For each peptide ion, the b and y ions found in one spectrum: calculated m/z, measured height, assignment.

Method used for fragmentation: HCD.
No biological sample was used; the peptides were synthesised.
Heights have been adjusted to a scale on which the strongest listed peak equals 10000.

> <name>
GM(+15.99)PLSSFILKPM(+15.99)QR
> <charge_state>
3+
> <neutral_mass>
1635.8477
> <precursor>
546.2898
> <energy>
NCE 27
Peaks
	205.0641: 1500 <b2+>
	545.8019: 300 <b10++>
	547.2657: 800 <y4+>
	568.3182: 200 <y9++>
	611.8343: 1400 <y10++>
	668.3763: 500 <y11++>
	675.3607: 400 <y5+>
	716.9027: 10000 <y12++>
	788.4447: 300 <y6+>
	901.5288: 200 <y7+>

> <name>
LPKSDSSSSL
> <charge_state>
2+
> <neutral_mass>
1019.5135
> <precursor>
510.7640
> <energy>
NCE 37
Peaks
	132.1019: 10000 <y1+>
	211.1441: 1400 <b2+>
	219.1339: 9600 <y2+>
	306.1660: 700 <y3+>
	339.2391: 1000 <b3+>
	393.1980: 300 <y4+>
	426.2711: 1100 <b4+>
	541.2980: 1300 <b5+>
	628.3301: 900 <b6+>
	682.2890: 500 <y7+>
	715.3621: 2000 <b7+>
	802.3941: 2200 <b8+>
	810.3840: 1700 <y8+>
	889.4261: 2100 <b9+>
	907.4367: 4800 <y9+>

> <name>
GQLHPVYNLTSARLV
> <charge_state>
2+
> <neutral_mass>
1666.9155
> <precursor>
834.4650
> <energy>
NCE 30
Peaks
	186.0873: 1200 <b2+>
	299.1714: 500 <b3+>
	387.2714: 100 <y3+>
	436.2303: 4299 <b4+>
	533.2831: 200 <b5+>
	545.3406: 200 <y5+>
	616.8535: 500 <y11++>
	632.3515: 400 <b6+>
	646.3882: 400 <y6+>
	685.3830: 1700 <y12++>
	719.3835: 300 <b13++>
	741.9250: 300 <y13++>
	759.4723: 200 <y7+>
	775.9255: 200 <b14++>
	795.4148: 200 <b7+>
	873.5153: 500 <y8+>
	1022.5418: 100 <b9+>
	1036.5786: 800 <y9+>
	1135.6470: 500 <y10+>
	1232.6997: 10000 <y11+>
	1369.7587: 600 <y12+>

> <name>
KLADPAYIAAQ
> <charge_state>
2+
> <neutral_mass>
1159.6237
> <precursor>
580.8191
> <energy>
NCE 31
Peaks
	147.0764: 10000 <y1+>
	218.1135: 5898 <y2+>
	289.1506: 1100 <y3+>
	313.2234: 300 <b3+>
	380.2054: 800 <b7++>
	402.2347: 500 <y4+>
	428.2504: 1700 <b4+>
	436.7475: 1100 <b8++>
	472.2660: 1000 <b9++>
	507.7846: 200 <b10++>
	565.2980: 100 <y5+>
	596.3402: 1400 <b6+>
	733.3879: 300 <y7+>
	759.4036: 4800 <b7+>
	872.4876: 3501 <b8+>
	943.5247: 3101 <b9+>
	1014.5618: 2100 <b10+>

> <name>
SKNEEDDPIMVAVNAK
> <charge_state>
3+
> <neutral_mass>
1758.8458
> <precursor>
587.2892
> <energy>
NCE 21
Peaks
	216.1343: 256 <b2+>
	301.1870: 641 <y6++>
	332.1928: 385 <y3+>
	366.7073: 2563 <y7++>
	409.6618: 513 <b7++>
	431.2613: 1666 <y4+>
	458.1881: 3845 <b8++>
	471.7757: 1538 <y9++>
	502.2984: 4614 <y5+>
	514.7302: 1538 <b9++>
	580.2504: 2307 <b10++>
	601.3668: 6152 <y6+>
	629.7846: 1154 <b11++>
	665.3032: 513 <b12++>
	732.4073: 10000 <y7+>
	818.3163: 2693 <b7+>
	845.4913: 641 <y8+>
	915.3690: 1794 <b8+>
	942.5441: 256 <y9+>
	1028.4531: 4102 <b9+>
	1159.4935: 1025 <b10+>

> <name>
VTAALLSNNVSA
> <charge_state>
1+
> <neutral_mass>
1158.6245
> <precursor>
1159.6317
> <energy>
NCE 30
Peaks
	201.1234: 1200 <b2+>
	272.1605: 1600 <b3+>
	343.1976: 6899 <b4+>
	456.2816: 10000 <b5+>
	569.3657: 3799 <b6+>
	770.4407: 1300 <b8+>
	884.4836: 4700 <b9+>
	983.5520: 2400 <b10+>

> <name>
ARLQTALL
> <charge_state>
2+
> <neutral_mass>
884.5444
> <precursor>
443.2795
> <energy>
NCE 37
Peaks
	132.1019: 6899 <y1+>
	228.1455: 1200 <b2+>
	235.1477: 300 <b4++>
	245.1860: 2700 <y2+>
	285.6715: 400 <b5++>
	341.2296: 1400 <b3+>
	469.2881: 2600 <b4+>
	570.3358: 7300 <b5+>
	641.3729: 10000 <b6+>
	754.4570: 2300 <b7+>

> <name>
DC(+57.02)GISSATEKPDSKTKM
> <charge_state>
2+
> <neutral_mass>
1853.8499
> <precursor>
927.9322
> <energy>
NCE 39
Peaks
	276.0649: 4099 <b2+>
	278.1533: 2400 <y2+>
	333.0863: 10000 <b3+>
	379.2010: 1000 <y3+>
	446.1704: 900 <b4+>
	507.2959: 500 <y4+>
	533.2025: 500 <b5+>
	594.3279: 1899 <y5+>
	618.3187: 100 <y11++>
	620.2344: 200 <b6+>
	661.8347: 100 <y12++>
	705.3506: 200 <y13++>
	709.3549: 300 <y6+>
	790.4034: 200 <y15++>
	792.3193: 100 <b8+>
	806.4077: 4500 <y7+>
	870.4188: 100 <y16++>
	934.5026: 1400 <y8+>
	1063.5452: 400 <y9+>
	1164.5929: 900 <y10+>
	1235.6300: 500 <y11+>
	1322.6620: 600 <y12+>
	1409.6941: 800 <y13+>

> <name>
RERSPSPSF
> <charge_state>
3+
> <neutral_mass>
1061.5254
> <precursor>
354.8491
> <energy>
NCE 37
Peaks
	166.0863: 10000 <y1+>
	221.6297: 3701 <b3++>
	253.1183: 400 <y2+>
	265.1457: 4199 <b4++>
	286.1510: 1200 <b2+>
	313.6721: 900 <b5++>
	357.1881: 8999 <b6++>
	405.7145: 800 <b7++>
	442.2521: 500 <b3+>
	449.2305: 900 <b8++>
	529.2841: 500 <b4+>
	626.3369: 1200 <b5+>
	713.3689: 400 <b6+>
	810.4217: 900 <b7+>

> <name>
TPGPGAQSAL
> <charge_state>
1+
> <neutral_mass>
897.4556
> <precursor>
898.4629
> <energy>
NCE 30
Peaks
	199.1077: 700 <b2+>
	256.1292: 500 <b3+>
	418.2296: 1200 <y4+>
	481.2405: 2900 <b6+>
	609.2991: 3301 <b7+>
	643.3409: 6802 <y7+>
	696.3311: 1899 <b8+>
	700.3624: 10000 <y8+>
	767.3682: 2400 <b9+>
	797.4152: 7900 <y9+>